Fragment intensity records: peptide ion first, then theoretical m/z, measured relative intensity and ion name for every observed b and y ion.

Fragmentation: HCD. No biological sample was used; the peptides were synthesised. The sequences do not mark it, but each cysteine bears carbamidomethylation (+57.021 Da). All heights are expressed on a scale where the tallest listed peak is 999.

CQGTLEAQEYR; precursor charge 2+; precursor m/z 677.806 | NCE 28
175.119|85 = y1
289.096|410 = b2
338.182|145 = y2
346.118|143 = b3
447.166|108 = b4
467.225|108 = y3
560.250|21 = b5
595.283|151 = y4
666.321|391 = y5
689.292|22 = b6
795.363|459 = y6
908.447|391 = y7
1009.495|209 = y8
1017.431|13 = b9
1066.516|999 = y9
1194.575|15 = y10

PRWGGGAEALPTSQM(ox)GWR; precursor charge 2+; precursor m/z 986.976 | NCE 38
175.119|683 = y1
254.161|999 = b2
361.198|90 = y2
418.220|387 = y3
441.714|147 = b9²⁺
811.385|558 = b8
882.422|480 = b9
938.450|88 = y17²⁺
995.506|770 = b10
1280.638|92 = b13

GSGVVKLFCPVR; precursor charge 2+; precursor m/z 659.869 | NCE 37
145.061|16 = b2
175.119|215 = y1
202.082|99 = b3
274.187|8 = y2
301.151|428 = b4
371.240|221 = y3
400.219|102 = b5
460.263|151 = y7²⁺
509.797|42 = y8²⁺
531.271|216 = y4
641.398|58 = b7
678.339|696 = y5
791.423|999 = y6
919.518|904 = y7
1018.587|599 = y8
1117.655|25 = y9
1174.677|32 = y10

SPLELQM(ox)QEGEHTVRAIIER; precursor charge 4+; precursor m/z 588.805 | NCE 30
175.119|172 = y1
185.092|289 = b2
298.176|189 = b3
365.552|84 = y9³⁺
427.219|294 = b4
427.574|88 = y11³⁺
479.296|99 = y8²⁺
540.303|152 = b5
547.825|227 = y9²⁺
562.286|271 = y14³⁺
604.972|171 = y15³⁺
612.346|138 = y10²⁺
640.857|999 = y11²⁺
642.667|350 = y16³⁺
668.361|149 = b6
685.681|300 = y17³⁺
705.378|676 = y12²⁺
723.376|516 = y18³⁺
769.408|568 = y13²⁺
842.925|320 = y14²⁺
906.955|126 = y15²⁺

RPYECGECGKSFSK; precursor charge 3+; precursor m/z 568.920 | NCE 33
147.113|453 = y1
234.145|418 = y2
254.161|280 = b2
273.637|44 = b4²⁺
298.674|21 = y5²⁺
327.184|108 = y6²⁺
353.652|89 = b5²⁺
381.213|169 = y3
382.163|132 = b6²⁺
407.200|615 = y7²⁺
417.224|385 = b3
446.685|140 = b7²⁺
468.245|517 = y4
471.721|44 = y8²⁺
500.232|136 = y9²⁺
526.700|15 = b8²⁺
546.267|999 = b4
580.247|250 = y10²⁺
596.340|164 = y5
619.258|94 = b10²⁺
644.768|224 = y11²⁺
653.362|793 = y6
662.774|368 = b11²⁺
706.298|408 = b5
726.300|44 = y12²⁺
736.308|195 = b12²⁺
763.319|962 = b6
774.827|113 = y13²⁺
779.824|155 = b13²⁺
813.392|930 = y7
892.362|940 = b7
942.435|118 = y8
999.456|187 = y9
1052.392|157 = b8
1109.414|228 = b9
1159.487|57 = y10
1237.509|25 = b10
1288.530|18 = y11
1324.541|22 = b11

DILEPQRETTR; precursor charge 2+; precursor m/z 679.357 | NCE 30
175.119|124 = y1
229.118|157 = b2
276.167|9 = y2
331.683|5 = y5²⁺
342.202|98 = b3
377.214|81 = y3
444.238|371 = y7²⁺
471.245|42 = b4
506.257|20 = y4
508.760|18 = y8²⁺
565.302|61 = y9²⁺
621.844|999 = y10²⁺
887.469|39 = y7
981.500|59 = b8
1082.548|17 = b9
1183.595|57 = b10

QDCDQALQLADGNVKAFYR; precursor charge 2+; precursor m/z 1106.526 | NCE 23
175.119|111 = y1
338.182|82 = y2
485.251|125 = y3
519.150|104 = b4
556.288|199 = y4
684.383|164 = y5
718.246|104 = b6
783.451|44 = y6
831.330|159 = b7
847.455|438 = y15²⁺
904.968|40 = y16²⁺
954.516|999 = y8
959.389|109 = b8
984.983|842 = y17²⁺
1069.542|196 = y9
1072.473|135 = b9
1140.580|230 = y10
1143.510|105 = b10
1253.664|211 = y11
1258.537|568 = b11
1381.722|146 = y12
1494.806|51 = y13

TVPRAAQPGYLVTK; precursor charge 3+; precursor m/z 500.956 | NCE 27
147.113|57 = y1
201.123|215 = b2
248.160|35 = y2
347.229|17 = y3
362.709|11 = b7²⁺
389.229|100 = y7²⁺
521.277|10 = b10²⁺
524.295|126 = y10²⁺
577.819|13 = b11²⁺
596.352|14 = b6
623.376|9 = y5
650.872|999 = y12²⁺
680.398|19 = y6
724.410|29 = b7
777.451|101 = y7

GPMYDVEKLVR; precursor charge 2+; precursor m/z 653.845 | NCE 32
155.081|687 = b2
175.119|210 = y1
274.187|83 = y2
286.122|325 = b3
387.271|116 = y3
429.756|38 = y7²⁺
449.185|43 = b4
511.287|266 = y8²⁺
515.366|228 = y4
564.212|87 = b5
576.808|118 = y9²⁺
625.334|270 = y10²⁺
644.409|340 = y5
663.281|46 = b6
743.477|420 = y6
792.323|18 = b7
858.504|999 = y7
1021.568|967 = y8
1033.502|28 = b9
1132.571|34 = b10
1152.608|499 = y9

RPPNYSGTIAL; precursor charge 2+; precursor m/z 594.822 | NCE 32
132.102|300 = y1
203.139|493 = y2
254.161|19 = b2
314.664|13 = b5²⁺
316.223|19 = y3
358.180|33 = b6²⁺
386.690|11 = b7²⁺
437.214|247 = b8²⁺
465.257|37 = b4
493.756|120 = b9²⁺
529.275|151 = b10²⁺
628.320|85 = b5
715.352|72 = b6
772.374|138 = b7
873.421|999 = b8
986.505|701 = b9
1057.542|292 = b10

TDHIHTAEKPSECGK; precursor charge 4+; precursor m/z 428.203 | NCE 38
147.113|217 = y1
204.134|295 = y2
217.082|124 = b2
339.150|219 = y6²⁺
354.141|270 = b3
364.165|583 = y3
403.197|79 = y7²⁺
467.225|116 = b4
493.208|168 = y4
503.237|102 = y9²⁺
580.240|603 = y5
677.292|999 = y6
805.387|92 = y7

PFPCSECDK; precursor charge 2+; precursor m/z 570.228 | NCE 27
147.113|26 = y1
245.128|267 = b2
422.170|28 = y3
448.168|614 = y7²⁺
521.702|136 = y8²⁺
551.213|13 = y4
638.245|52 = y5
798.276|65 = y6
895.328|999 = y7
1042.397|52 = y8